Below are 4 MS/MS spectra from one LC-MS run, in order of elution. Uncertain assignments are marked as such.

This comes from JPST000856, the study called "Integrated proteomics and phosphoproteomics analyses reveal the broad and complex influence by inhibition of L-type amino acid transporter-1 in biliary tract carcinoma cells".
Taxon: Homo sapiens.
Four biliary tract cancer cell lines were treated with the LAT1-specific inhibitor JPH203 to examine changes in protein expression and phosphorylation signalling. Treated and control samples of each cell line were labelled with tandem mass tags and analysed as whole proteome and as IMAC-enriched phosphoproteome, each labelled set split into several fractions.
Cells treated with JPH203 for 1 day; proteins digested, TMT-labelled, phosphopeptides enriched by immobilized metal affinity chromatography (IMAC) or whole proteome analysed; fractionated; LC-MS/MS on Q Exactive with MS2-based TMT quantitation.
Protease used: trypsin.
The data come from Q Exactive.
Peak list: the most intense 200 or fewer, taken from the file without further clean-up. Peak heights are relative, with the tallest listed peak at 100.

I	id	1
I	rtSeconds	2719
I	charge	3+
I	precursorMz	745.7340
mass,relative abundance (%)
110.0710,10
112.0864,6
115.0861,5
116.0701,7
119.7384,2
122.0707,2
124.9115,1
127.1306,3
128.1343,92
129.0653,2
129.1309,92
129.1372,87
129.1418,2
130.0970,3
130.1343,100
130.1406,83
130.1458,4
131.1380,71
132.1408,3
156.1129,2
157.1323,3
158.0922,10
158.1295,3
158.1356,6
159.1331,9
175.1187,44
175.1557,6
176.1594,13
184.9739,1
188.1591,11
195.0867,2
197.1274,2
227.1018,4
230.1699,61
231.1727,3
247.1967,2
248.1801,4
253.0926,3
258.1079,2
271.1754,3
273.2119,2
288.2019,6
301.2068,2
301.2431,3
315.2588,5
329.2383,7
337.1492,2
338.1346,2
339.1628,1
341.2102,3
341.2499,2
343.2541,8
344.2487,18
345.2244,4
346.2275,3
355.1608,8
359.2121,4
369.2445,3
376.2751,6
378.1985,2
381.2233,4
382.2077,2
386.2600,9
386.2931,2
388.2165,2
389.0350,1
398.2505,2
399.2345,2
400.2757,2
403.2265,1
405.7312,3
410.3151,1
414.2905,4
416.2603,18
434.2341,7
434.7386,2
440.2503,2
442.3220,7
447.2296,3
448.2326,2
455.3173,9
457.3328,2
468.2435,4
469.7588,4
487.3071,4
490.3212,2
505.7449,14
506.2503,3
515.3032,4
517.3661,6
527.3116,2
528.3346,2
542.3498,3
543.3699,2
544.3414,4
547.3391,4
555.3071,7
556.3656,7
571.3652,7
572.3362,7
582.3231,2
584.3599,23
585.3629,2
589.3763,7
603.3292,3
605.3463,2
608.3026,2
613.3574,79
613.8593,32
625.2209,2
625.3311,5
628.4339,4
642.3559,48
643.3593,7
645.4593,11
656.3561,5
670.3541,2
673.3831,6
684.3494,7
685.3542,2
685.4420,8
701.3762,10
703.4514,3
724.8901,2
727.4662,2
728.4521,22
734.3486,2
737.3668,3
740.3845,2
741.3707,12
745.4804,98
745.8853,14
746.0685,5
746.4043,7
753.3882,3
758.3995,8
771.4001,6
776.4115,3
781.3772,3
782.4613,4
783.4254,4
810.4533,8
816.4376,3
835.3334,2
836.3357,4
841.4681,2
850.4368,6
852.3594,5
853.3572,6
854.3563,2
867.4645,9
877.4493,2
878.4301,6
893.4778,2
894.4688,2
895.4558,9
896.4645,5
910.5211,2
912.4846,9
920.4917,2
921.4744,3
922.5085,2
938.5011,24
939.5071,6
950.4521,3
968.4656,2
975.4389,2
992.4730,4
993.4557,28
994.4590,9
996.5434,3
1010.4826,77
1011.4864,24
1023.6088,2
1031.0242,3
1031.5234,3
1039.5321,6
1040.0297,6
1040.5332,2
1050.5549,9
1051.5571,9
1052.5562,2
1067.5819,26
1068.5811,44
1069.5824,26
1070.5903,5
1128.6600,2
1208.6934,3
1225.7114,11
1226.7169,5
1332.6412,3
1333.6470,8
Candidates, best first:
* (tmt)-RGEEGHDPK(tmt)EPEQLR | very high
Explained peaks: 110.0710 -> imm. H; 112.0864 -> imm. R-NH3; 127.1306 -> reporter; 128.1343 -> reporter; 129.1309 -> reporter; 129.1372 -> reporter; 129.1418 -> reporter; 130.1343 -> reporter; 130.1406 -> reporter; 130.1458 -> reporter; 131.1380 -> reporter; 132.1408 -> reporter iso1; 158.0922 -> y1-NH3; 175.1187 -> y1; 195.0867 -> internal GH; 227.1018 -> internal EP; 230.1699 -> cleaved tag; 231.1727 -> cleaved tag iso1; 253.0926 -> internal HD; 258.1079 -> internal EQ; 271.1754 -> y2-NH3; 288.2019 -> y2; 337.1492 -> internal PEQ-H2O; 355.1608 -> internal PEQ; 398.2505 -> y3-H2O; 399.2345 -> y3-NH3; 416.2603 -> y3; 455.3173 -> internal PK(tmt); 468.2435 -> internal PEQL; 487.3071 -> internal K(tmt)E; 505.7449 -> b7++; 506.2503 -> b7++ iso1; 544.3414 -> a3; 555.3071 -> b3-NH3; 572.3362 -> b3; 584.3599 -> internal PK(tmt)E; 585.3629 -> internal PK(tmt)E iso1; 613.3574 -> y8++; 613.8593 -> y8++ iso1; 625.3311 -> y5-NH3; 642.3559 -> y5; 643.3593 -> y5 iso1; 673.3831 -> a4; 684.3494 -> b4-NH3; 685.3542 -> b4-NH3 iso1; 701.3762 -> b4; 740.3845 -> b5-H2O; 741.3707 -> b5-NH3; 753.3882 -> y6-H2O; 758.3995 -> b5; 771.4001 -> y6; 810.4533 -> internal PK(tmt)EPE; 867.4645 -> a6; 877.4493 -> b6-H2O; 878.4301 -> b6-NH3; 895.4558 -> b6; 896.4645 -> b6 iso1; 992.4730 -> b7-H2O; 993.4557 -> b7-NH3; 994.4590 -> b7-NH3 iso1; 1010.4826 -> b7; 1011.4864 -> b7 iso1; 1128.6600 -> y7; 1225.7114 -> y8; 1226.7169 -> y8 iso1

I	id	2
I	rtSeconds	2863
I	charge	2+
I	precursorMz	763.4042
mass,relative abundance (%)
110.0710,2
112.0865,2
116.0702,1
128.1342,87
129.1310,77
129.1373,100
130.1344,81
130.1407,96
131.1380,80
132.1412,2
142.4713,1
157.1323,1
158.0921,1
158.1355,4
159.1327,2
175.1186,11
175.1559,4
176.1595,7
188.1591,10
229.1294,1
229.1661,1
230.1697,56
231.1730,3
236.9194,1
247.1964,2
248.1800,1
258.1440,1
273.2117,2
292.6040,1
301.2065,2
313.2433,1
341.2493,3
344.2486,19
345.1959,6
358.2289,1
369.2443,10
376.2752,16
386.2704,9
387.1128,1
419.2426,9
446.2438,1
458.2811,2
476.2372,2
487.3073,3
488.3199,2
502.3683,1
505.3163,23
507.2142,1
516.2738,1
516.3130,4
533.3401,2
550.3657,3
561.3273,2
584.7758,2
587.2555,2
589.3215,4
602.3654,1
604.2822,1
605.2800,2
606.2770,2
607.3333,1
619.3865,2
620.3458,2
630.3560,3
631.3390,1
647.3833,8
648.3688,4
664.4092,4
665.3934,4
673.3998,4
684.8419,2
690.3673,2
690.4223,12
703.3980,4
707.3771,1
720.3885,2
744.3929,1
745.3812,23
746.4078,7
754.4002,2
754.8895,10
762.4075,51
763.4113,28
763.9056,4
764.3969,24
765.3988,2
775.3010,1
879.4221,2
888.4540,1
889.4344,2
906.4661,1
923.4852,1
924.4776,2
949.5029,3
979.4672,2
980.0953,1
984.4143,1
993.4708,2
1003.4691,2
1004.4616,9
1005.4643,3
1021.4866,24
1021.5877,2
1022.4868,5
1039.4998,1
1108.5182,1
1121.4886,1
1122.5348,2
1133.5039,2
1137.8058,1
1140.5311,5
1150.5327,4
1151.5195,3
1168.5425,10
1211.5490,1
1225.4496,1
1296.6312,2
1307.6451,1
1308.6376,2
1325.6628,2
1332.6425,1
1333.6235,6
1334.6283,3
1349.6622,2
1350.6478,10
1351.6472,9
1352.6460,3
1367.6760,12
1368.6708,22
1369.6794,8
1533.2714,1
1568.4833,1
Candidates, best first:
* (tmt)-RFNDGSDEK(tmt) | very high
Explained peaks: 112.0865 -> imm. R-NH3; 128.1342 -> reporter; 129.1310 -> reporter; 129.1373 -> reporter; 130.1344 -> reporter; 130.1407 -> reporter; 131.1380 -> reporter; 132.1412 -> reporter iso1; 230.1697 -> cleaved tag; 231.1730 -> cleaved tag iso1; 376.2752 -> y1; 386.2704 -> b1; 487.3073 -> y2-H2O; 505.3163 -> y2; 516.3130 -> b2-NH3; 533.3401 -> b2; 619.3865 -> a3; 620.3458 -> y3; 630.3560 -> b3-NH3; 647.3833 -> b3; 707.3771 -> y4; 744.3929 -> b4-H2O; 745.3812 -> b4-NH3; 754.4002 -> precursor-H2O++; 754.8895 -> precursor-NH3++; 879.4221 -> y6; 888.4540 -> b6-H2O; 889.4344 -> b6-NH3; 906.4661 -> b6; 993.4708 -> y7; 1003.4691 -> b7-H2O; 1004.4616 -> b7-NH3; 1005.4643 -> b7-NH3 iso1; 1021.4866 -> b7; 1022.4868 -> b7 iso1; 1122.5348 -> y8-H2O; 1133.5039 -> b8-NH3; 1140.5311 -> y8; 1150.5327 -> b8

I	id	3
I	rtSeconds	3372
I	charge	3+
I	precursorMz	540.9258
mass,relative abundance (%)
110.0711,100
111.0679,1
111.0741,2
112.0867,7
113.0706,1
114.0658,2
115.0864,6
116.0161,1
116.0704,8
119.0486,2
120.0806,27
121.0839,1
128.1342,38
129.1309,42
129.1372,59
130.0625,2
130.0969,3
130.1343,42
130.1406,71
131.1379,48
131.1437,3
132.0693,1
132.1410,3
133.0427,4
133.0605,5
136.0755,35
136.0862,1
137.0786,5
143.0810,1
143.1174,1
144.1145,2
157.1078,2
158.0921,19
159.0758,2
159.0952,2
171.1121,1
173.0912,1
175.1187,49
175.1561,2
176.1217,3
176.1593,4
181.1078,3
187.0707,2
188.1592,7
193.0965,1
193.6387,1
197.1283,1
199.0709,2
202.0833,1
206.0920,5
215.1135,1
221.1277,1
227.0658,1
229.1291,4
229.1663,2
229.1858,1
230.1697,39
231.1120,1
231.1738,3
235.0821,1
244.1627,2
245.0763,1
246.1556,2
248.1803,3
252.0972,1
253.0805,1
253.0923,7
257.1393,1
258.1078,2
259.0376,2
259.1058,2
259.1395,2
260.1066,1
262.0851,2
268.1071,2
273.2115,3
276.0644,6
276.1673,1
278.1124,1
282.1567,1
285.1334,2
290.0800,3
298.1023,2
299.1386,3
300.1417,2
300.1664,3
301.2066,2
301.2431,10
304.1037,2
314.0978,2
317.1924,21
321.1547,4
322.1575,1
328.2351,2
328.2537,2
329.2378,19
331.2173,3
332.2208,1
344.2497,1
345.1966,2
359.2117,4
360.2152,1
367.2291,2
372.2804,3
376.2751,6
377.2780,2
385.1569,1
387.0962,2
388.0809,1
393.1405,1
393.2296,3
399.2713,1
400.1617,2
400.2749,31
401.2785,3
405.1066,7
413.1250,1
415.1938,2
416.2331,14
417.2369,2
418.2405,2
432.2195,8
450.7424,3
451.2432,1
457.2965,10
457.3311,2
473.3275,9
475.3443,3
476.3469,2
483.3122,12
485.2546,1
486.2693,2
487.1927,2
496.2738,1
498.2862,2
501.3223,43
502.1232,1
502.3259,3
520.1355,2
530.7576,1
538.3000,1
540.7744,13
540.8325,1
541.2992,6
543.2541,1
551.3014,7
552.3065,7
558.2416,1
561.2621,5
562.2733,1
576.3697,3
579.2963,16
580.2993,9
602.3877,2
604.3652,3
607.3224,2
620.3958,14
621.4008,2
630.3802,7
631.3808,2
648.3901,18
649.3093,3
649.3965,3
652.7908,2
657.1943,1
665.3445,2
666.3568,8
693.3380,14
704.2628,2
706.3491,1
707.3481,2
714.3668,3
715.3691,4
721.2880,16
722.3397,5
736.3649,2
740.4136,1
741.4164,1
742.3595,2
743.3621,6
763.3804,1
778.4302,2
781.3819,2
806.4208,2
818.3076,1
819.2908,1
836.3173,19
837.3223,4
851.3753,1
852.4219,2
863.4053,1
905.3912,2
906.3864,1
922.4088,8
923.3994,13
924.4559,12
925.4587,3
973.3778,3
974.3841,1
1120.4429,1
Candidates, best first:
* (tmt)-VATFHDC(cam)EDAAR | very high
Explained peaks: 110.0711 -> imm. H; 111.0741 -> imm. H iso1; 112.0867 -> imm. R-NH3; 115.0864 -> internal AA-CO; 120.0806 -> imm. F; 121.0839 -> imm. F iso1; 128.1342 -> reporter; 129.1309 -> reporter; 129.1372 -> reporter; 130.1343 -> reporter; 130.1406 -> reporter; 131.1379 -> reporter; 131.1437 -> reporter; 132.1410 -> reporter iso1; 133.0427 -> imm. C(cam); 143.0810 -> internal AA; 157.1078 -> y1-H2O; 158.0921 -> y1-NH3; 159.0758 -> internal DA-CO; 159.0952 -> y1-NH3 iso1; 173.0912 -> internal AT; 175.1187 -> y1; 176.1217 -> y1 iso1; 187.0707 -> internal DA; 227.0658 -> internal ED-H2O; 229.1291 -> y2-NH3; 230.1697 -> cleaved tag; 231.1738 -> cleaved tag iso1; 245.0763 -> internal ED; 246.1556 -> y2; 253.0923 -> internal HD; 257.1393 -> internal FH-CO; 258.1078 -> internal DAA; 262.0851 -> internal C(cam)E-CO; 276.0644 -> internal DC(cam); 285.1334 -> internal FH; 290.0800 -> internal C(cam)E; 300.1664 -> y3-NH3; 301.2431 -> a1; 317.1924 -> y3; 329.2378 -> b1; 372.2804 -> a2; 387.0962 -> internal DC(cam)E-H2O; 393.2296 -> b5++; 400.1617 -> internal FHD; 400.2749 -> b2; 401.2785 -> b2 iso1; 405.1066 -> internal DC(cam)E; 413.1250 -> internal HDC(cam); 415.1938 -> y4-NH3; 432.2195 -> y4; 450.7424 -> b6++; 451.2432 -> b6++ iso1; 473.3275 -> a3; 483.3122 -> b3-H2O; 487.1927 -> y8++; 501.3223 -> b3; 502.3259 -> b3 iso1; 520.1355 -> internal DC(cam)ED; 530.7576 -> b7++; 543.2541 -> y5-H2O; 561.2621 -> y5; 620.3958 -> a4; 621.4008 -> a4 iso1; 630.3802 -> b4-H2O; 631.3808 -> b4-H2O iso1; 648.3901 -> b4; 649.3965 -> b4 iso1; 652.7908 -> b9++; 704.2628 -> y6-NH3; 721.2880 -> y6; 818.3076 -> y7-H2O; 819.2908 -> y7-NH3; 836.3173 -> y7; 837.3223 -> y7 iso1; 973.3778 -> y8; 974.3841 -> y8 iso1; 1120.4429 -> y9

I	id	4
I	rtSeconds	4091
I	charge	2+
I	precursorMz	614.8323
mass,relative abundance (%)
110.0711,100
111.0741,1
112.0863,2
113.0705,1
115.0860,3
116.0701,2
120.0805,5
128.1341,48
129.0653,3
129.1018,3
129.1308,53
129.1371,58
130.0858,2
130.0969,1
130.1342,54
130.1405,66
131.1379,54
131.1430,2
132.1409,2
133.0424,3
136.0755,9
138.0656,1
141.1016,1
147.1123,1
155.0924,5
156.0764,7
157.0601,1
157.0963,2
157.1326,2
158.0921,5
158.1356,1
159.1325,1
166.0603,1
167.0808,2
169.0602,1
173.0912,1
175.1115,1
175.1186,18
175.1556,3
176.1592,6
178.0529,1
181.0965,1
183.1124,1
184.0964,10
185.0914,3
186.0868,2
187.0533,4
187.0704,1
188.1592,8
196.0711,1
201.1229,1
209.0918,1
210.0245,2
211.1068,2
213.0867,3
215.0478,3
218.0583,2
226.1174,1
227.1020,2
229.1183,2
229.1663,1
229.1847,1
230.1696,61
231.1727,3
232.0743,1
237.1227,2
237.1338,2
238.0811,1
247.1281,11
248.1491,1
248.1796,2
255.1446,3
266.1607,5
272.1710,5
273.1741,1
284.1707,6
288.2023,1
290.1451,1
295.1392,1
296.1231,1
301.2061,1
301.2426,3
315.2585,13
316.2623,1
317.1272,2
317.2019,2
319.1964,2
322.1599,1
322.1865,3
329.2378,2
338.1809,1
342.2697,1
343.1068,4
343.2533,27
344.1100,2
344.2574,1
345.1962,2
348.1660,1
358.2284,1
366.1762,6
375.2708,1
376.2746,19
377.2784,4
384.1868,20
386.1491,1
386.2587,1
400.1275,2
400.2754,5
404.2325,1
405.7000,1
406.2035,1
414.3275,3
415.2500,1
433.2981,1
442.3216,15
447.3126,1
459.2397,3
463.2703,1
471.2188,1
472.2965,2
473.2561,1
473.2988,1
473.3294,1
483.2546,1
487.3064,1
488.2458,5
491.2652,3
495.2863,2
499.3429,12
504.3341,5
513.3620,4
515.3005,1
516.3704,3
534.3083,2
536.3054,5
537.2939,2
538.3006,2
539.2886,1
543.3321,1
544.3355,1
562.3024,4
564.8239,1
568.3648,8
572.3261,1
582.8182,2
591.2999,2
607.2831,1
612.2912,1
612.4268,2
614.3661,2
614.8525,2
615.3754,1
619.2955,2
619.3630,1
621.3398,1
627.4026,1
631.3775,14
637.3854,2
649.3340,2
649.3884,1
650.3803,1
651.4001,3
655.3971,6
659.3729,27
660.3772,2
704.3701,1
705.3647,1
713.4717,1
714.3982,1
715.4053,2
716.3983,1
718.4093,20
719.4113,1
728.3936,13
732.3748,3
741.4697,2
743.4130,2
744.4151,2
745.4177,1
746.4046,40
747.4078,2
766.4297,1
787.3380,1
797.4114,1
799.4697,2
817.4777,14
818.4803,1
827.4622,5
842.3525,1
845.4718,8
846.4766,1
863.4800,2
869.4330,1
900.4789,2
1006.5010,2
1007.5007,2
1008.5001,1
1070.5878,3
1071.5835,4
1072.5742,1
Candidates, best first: no confident match